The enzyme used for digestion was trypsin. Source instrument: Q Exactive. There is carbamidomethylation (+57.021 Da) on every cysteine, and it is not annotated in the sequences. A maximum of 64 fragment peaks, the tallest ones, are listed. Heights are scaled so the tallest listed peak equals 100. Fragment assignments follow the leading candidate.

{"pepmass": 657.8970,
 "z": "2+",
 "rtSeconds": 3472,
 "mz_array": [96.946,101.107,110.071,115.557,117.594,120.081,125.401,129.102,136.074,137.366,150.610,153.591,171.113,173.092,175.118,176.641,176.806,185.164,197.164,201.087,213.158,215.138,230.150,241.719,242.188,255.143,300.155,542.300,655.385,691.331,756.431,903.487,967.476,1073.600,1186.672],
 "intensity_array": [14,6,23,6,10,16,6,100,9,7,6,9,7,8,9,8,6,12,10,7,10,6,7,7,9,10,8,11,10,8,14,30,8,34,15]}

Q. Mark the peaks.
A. y1 +R (175.118); y6 (542.300); y7 +I (655.385); y8 +T (756.431); y9 +F (903.487); y11 +GI (1073.600); y12 +L (1186.672); y2-NH3 (255.143); a1 (101.107); imm(F) (120.081)

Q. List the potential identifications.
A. {"KLGIFTIGGGVPR": 0.99}